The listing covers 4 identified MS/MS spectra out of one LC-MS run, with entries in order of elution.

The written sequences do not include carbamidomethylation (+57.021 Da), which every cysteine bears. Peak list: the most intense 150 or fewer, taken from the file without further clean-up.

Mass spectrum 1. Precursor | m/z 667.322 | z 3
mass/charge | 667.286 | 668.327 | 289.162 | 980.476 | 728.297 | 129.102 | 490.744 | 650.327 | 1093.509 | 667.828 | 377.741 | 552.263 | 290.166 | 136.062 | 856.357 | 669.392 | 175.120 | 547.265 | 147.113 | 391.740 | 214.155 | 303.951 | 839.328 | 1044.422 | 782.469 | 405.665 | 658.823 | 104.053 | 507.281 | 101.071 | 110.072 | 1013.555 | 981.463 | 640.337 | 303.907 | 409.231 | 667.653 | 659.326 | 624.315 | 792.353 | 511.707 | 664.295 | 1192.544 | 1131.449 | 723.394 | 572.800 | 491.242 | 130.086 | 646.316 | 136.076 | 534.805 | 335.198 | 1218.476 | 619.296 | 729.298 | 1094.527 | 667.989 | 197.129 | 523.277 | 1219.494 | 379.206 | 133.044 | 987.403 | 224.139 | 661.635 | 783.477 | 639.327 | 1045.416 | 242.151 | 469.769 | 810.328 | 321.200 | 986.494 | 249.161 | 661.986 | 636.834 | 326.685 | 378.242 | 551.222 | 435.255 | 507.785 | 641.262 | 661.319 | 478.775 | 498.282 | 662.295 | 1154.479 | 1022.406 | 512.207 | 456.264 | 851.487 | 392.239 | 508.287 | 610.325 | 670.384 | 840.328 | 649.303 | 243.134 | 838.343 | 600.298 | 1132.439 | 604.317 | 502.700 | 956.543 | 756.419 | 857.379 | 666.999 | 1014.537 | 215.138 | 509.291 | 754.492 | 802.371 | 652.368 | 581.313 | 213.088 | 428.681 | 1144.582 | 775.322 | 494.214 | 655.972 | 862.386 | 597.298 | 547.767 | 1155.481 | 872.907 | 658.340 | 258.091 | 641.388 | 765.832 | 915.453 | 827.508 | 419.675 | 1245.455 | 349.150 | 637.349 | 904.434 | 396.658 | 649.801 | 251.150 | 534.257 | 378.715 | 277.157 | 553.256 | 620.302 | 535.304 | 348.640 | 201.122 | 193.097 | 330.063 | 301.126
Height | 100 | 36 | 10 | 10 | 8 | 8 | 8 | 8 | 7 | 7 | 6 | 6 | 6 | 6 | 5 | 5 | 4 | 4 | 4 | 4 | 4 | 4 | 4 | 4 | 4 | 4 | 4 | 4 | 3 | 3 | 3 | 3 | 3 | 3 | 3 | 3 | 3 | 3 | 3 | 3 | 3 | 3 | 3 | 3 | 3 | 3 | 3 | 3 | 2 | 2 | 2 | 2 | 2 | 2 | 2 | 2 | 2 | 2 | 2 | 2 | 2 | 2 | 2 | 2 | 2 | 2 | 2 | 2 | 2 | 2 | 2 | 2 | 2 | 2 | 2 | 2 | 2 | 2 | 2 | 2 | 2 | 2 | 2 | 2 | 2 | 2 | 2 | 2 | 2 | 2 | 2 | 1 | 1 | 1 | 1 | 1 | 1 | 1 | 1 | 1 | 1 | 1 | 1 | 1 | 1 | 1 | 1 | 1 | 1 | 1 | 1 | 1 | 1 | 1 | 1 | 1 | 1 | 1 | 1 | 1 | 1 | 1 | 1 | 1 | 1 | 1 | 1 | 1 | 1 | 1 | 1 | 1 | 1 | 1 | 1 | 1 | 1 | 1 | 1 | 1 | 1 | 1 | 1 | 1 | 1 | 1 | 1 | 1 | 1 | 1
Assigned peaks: 147.113 is y1 | 379.206 is y3 | 641.262 is y5 | 728.297 is y6 | 856.357 is y7 | 428.681 is y7(2+) | 987.403 is y8 | 1044.422 is y9 | 1131.449 is y10 | 1218.476 is y11 | 669.392 is b6 | 335.198 is b6(2+) | 782.469 is b7 | 391.740 is b7(2+) | 435.255 is b8(2+) | 956.543 is b9 | 478.775 is b9(2+) | 1013.555 is b10 | 507.281 is b10(2+) | 1144.582 is b11 | 572.800 is b11(2+) | 636.834 is b12(2+) | 129.102 is y1-H2O | 130.086 is y1-NH3 | 664.295 is y6-CH4SO | 792.353 is y7-CH4SO | 838.343 is y7-H2O | 839.328 is y7-NH3 | 419.675 is y7-H2O(2+) | 1154.479 is y11-CH4SO | 652.368 is b6-NH3 | 326.685 is b6-NH3(2+) | 851.487 is b8-H2O | 469.769 is b9-H2O(2+) | 498.282 is b10-H2O(2+) | 802.371 is b15-H2O(2+) | 641.388 is a6 | 661.319 is prec-H2O(3+) | 661.635 is prec-NH3(3+) | 101.071 is imm. Q | 104.053 is imm. M | 392.239 is b7(2+) 13C | 507.785 is b10(2+) 13C | 508.287 is b10(2+) 13C2 | 729.298 is y6 13C | 783.477 is b7 13C | 840.328 is y7-NH3 13C | 1045.416 is y9 13C | 1155.481 is y11-CH4SO 13C
Match: KGRPMVISSGMQSM[+15.9949]DTMK
ID confidence: 90%
Other contenders: KGRPMVISSGMQSMDTM[+15.9949]K (prob. 10%)
Localization is not certain.
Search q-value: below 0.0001
Source protein: N-acetylneuraminate-9-phosphate synthase (Nans, Q99J77)
Order not fixed by the main ion series: K1-V6, M14-D15, T16-M17

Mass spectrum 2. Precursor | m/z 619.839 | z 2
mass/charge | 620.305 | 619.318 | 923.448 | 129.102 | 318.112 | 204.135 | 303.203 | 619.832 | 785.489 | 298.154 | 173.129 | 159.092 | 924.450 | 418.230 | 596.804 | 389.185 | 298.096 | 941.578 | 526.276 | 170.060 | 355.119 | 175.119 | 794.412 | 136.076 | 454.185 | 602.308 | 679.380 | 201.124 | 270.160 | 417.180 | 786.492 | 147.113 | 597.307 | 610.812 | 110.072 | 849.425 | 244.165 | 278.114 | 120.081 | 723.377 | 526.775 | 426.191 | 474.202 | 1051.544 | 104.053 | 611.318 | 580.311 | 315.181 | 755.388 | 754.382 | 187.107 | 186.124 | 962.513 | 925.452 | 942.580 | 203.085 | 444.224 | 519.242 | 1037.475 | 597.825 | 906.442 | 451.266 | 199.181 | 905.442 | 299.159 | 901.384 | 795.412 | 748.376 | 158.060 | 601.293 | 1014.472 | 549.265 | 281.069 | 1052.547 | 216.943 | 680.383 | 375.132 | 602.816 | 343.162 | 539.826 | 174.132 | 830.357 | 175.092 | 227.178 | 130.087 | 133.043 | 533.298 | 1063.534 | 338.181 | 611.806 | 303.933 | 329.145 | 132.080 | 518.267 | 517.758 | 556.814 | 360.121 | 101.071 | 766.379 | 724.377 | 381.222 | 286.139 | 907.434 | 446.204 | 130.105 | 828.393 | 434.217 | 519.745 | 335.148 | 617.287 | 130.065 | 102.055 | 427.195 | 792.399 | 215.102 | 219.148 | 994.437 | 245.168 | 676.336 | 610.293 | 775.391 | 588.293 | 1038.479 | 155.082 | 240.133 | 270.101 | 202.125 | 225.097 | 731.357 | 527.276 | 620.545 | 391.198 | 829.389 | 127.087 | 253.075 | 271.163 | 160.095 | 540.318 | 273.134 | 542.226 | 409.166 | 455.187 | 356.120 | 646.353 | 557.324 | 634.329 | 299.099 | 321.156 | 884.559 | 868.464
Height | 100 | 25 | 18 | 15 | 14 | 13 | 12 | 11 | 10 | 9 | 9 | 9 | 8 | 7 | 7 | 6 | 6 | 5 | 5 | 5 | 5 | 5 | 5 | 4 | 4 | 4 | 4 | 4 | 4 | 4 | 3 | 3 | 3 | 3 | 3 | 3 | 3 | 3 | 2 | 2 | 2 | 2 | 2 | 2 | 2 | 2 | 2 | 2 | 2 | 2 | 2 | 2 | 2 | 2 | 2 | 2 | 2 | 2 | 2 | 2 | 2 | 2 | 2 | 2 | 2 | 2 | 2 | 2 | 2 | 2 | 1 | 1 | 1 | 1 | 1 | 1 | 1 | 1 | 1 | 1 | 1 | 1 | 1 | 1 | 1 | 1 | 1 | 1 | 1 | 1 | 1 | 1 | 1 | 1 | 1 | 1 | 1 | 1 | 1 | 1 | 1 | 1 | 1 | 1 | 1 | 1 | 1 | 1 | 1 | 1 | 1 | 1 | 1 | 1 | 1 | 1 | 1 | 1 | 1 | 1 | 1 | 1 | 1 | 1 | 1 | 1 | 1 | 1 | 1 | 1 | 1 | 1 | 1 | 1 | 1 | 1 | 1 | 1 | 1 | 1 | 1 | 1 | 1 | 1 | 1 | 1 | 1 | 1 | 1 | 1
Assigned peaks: 175.119 is y1 | 785.489 is y7 | 884.559 is y8 | 941.578 is y9 | 539.826 is y10(2+) | 298.096 is b2 | 355.119 is b3 | 454.185 is b4 | 133.043 is a1 | 270.101 is a2 | 426.191 is a4 | 110.072 is imm. H | 299.099 is b2 13C | 356.120 is b3 13C | 427.195 is a4 13C | 455.187 is b4 13C | 786.492 is y7 13C | 942.580 is y9 13C
Match: CHGVPLVTISR
ID confidence: 90%
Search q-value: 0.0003
Order not fixed by the main ion series: P5-S10
Apparently also in the isolation window: WKEDVELYR/2 at m/z 619.32, with 315.181 is b2 | 338.181 is y2 | 444.224 is b3 | 451.266 is y3 | 580.311 is y4 | 679.380 is y5 | 923.448 is y7 | 1051.544 is y8

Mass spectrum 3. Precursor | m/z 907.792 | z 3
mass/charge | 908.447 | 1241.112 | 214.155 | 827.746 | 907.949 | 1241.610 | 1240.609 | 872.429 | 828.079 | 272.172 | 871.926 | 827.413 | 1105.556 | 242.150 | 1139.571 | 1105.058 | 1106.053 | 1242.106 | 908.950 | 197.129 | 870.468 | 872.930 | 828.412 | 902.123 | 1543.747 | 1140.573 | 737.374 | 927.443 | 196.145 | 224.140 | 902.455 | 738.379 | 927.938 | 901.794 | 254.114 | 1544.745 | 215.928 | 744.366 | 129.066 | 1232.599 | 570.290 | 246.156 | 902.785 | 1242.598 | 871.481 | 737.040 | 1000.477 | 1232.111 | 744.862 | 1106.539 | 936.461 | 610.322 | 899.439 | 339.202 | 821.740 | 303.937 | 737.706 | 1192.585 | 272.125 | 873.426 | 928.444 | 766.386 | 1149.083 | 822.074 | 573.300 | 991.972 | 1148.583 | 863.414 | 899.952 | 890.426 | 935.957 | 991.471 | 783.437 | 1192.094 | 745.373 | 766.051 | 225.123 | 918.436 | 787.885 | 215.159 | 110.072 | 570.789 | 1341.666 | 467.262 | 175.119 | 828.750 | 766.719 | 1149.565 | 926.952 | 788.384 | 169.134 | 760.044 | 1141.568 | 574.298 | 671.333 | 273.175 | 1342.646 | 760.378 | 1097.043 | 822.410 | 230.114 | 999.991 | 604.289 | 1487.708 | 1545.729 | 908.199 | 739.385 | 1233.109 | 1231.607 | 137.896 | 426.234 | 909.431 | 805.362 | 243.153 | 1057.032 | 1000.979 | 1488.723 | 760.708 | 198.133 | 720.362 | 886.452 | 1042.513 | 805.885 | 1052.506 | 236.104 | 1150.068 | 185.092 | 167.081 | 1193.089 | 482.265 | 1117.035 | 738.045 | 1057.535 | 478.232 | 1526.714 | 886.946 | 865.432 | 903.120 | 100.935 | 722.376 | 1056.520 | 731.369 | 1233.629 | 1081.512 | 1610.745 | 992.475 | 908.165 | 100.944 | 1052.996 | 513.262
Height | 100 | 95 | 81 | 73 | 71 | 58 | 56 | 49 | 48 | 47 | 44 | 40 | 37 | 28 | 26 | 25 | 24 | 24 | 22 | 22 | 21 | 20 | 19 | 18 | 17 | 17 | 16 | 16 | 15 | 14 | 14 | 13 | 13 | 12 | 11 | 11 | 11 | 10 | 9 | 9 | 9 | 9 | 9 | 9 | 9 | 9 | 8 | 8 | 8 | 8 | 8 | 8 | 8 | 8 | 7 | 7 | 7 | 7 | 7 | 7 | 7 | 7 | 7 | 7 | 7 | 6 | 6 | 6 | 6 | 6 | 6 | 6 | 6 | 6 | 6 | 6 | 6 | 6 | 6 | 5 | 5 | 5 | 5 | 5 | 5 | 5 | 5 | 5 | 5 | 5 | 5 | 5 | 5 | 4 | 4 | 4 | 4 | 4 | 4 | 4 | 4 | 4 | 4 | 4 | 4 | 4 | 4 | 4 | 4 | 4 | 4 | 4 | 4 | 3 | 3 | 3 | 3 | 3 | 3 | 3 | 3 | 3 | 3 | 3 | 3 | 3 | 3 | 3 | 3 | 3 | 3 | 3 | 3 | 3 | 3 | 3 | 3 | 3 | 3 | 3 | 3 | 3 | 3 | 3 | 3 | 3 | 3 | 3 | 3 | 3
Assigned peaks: 175.119 is y1 | 246.156 is y2 | 573.300 is y5 | 783.437 is y7 | 870.468 is y8 | 1042.513 is y10 | 1139.571 is y11 | 570.290 is y11(2+) | 1487.708 is y14 | 744.366 is y14(2+) | 787.885 is y15(2+) | 871.926 is y17(2+) | 935.957 is y18(2+) | 999.991 is y19(2+) | 1056.520 is y20(2+) | 1105.058 is y21(2+) | 1148.583 is y22(2+) | 1192.094 is y23(2+) | 1240.609 is y24(2+) | 827.413 is y24(3+) | 242.150 is b2 | 339.202 is b3 | 426.234 is b4 | 513.262 is b5 | 610.322 is b6 | 230.114 is y4-NH3(2+) | 863.414 is y17-NH3(2+) | 926.952 is y18-H2O(2+) | 927.443 is y18-NH3(2+) | 991.471 is y19-NH3(2+) | 1231.607 is y24-H2O(2+) | 1232.111 is y24-NH3(2+) | 224.140 is b2-H2O | 225.123 is b2-NH3 | 214.155 is a2 | 901.794 is prec-H2O(3+) | 167.081 is int PS-H2O | 185.092 is int PS | 254.114 is int PSS-H2O | 272.125 is int PSS | 467.262 is int PLQQ | 482.265 is int PSSPL | 604.289 is int PASPNH | 110.072 is imm. H | 215.159 is a2 13C | 243.153 is b2 13C | 570.789 is y11(2+) 13C | 574.298 is y5 13C | 744.862 is y14(2+) 13C | 788.384 is y15(2+) 13C | 827.746 is y24(3+) 13C | 828.079 is y24(3+) 13C2 | 828.412 is y24(3+) 13C3 | 872.429 is y17(2+) 13C | 872.930 is y17(2+) 13C2 | 873.426 is y17(2+) 13C3 | 902.123 is prec-H2O(3+) 13C | 902.455 is prec-H2O(3+) 13C2 | 902.785 is prec-H2O(3+) 13C3 | 927.938 is y18-NH3(2+) 13C | 928.444 is y18-NH3(2+) 13C2 | 936.461 is y18(2+) 13C | 991.972 is y19-NH3(2+) 13C | 992.475 is y19-NH3(2+) 13C2 | 1105.556 is y21(2+) 13C | 1106.053 is y21(2+) 13C2 | 1140.573 is y11 13C | 1141.568 is y11 13C2 | 1149.083 is y22(2+) 13C | 1192.585 is y23(2+) 13C | 1193.089 is y23(2+) 13C2 | 1241.112 is y24(2+) 13C | 1241.610 is y24(2+) 13C2 | 1242.106 is y24(2+) 13C3 | 1488.723 is y14 13C
Match: QIPSSPLQQPASPNHPGDSPLPTEAR
ID confidence: 99%
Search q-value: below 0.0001
Source protein: Supervillin (Svil, Q8K4L3)
Order not fixed by the main ion series: Q1-I2, P10-A11, P13-H15, G17-D18, P20-L21, P22-E24

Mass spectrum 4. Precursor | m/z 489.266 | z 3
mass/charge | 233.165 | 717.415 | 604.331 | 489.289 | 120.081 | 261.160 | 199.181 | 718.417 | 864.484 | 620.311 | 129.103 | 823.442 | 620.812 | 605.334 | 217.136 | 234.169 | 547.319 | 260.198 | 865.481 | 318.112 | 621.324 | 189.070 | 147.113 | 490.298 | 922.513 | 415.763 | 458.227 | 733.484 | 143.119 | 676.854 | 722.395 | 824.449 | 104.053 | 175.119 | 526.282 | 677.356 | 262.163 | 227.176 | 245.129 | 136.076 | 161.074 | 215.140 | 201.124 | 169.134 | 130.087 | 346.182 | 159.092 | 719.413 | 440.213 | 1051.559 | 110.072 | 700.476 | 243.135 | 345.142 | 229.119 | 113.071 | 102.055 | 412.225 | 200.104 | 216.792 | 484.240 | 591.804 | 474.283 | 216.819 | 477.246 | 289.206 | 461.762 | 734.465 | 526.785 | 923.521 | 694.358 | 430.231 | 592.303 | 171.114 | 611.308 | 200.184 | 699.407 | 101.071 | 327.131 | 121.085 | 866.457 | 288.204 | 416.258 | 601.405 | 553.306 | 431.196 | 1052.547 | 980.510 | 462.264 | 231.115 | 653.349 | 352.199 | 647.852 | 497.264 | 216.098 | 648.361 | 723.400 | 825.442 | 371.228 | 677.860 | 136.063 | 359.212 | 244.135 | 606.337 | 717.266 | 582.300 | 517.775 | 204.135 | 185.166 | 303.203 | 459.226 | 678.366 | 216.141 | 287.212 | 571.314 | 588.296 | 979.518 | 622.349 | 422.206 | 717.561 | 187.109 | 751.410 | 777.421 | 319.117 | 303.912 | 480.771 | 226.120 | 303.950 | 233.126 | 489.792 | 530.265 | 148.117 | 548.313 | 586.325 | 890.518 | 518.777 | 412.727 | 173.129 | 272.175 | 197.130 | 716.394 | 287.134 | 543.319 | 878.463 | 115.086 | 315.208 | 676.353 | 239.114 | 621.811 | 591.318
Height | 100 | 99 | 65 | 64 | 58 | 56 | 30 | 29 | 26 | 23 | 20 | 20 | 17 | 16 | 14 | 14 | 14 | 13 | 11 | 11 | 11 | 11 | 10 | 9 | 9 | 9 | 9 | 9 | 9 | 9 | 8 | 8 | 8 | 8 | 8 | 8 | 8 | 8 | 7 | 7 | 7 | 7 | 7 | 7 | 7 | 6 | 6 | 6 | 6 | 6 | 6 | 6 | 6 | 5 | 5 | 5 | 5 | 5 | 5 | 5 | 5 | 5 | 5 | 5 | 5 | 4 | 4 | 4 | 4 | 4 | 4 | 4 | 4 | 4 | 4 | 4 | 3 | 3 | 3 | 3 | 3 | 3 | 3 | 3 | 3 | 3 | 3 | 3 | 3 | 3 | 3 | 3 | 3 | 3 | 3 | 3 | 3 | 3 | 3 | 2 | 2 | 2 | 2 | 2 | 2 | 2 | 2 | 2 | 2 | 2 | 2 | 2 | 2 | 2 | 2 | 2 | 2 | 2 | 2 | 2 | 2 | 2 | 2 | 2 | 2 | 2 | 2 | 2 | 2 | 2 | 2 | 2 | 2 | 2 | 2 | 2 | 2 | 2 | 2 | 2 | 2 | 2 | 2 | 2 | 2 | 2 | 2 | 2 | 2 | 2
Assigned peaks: 175.119 is y1 | 346.182 is y3 | 474.283 is y4 | 722.395 is y6 | 823.442 is y7 | 412.225 is y7(2+) | 922.513 is y8 | 461.762 is y8(2+) | 1051.559 is y9 | 526.282 is y9(2+) | 591.804 is y10(2+) | 620.311 is y11(2+) | 676.854 is y12(2+) | 227.176 is b2 | 604.331 is y5-NH3 | 517.775 is y9-NH3(2+) | 611.308 is y11-H2O(2+) | 199.181 is a2 | 318.112 is int GME | 431.196 is int LGME | 102.055 is imm. E | 104.053 is imm. M | 120.081 is imm. F | 121.085 is imm. F 13C | 200.184 is a2 13C | 319.117 is int GME 13C | 412.727 is y7(2+) 13C | 462.264 is y8(2+) 13C | 526.785 is y9(2+) 13C | 592.303 is y10(2+) 13C | 605.334 is y5-NH3 13C | 606.337 is y5-NH3 13C2 | 620.812 is y11(2+) 13C | 677.356 is y12(2+) 13C | 677.860 is y12(2+) 13C2 | 678.366 is y12(2+) 13C3 | 723.400 is y6 13C | 824.449 is y7 13C | 923.521 is y8 13C
Match: ILGMEVTTFKGNR
ID confidence: 99%
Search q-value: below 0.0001
Source protein: Glyoxalase domain-containing protein 5 (Glod5, Q9D8I3)
Order not fixed by the main ion series: T8-F9, G11-N12

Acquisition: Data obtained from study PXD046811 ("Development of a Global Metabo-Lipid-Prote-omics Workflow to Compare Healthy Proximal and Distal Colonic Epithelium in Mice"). Species of origin: Mus musculus. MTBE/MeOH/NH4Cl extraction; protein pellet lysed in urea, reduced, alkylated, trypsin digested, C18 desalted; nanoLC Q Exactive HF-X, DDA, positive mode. The sample: genotype: wild type; health: healthy. The digesting enzyme was trypsin. Fragmentation was carried out by HCD, with Q Exactive HF-X as the instrument.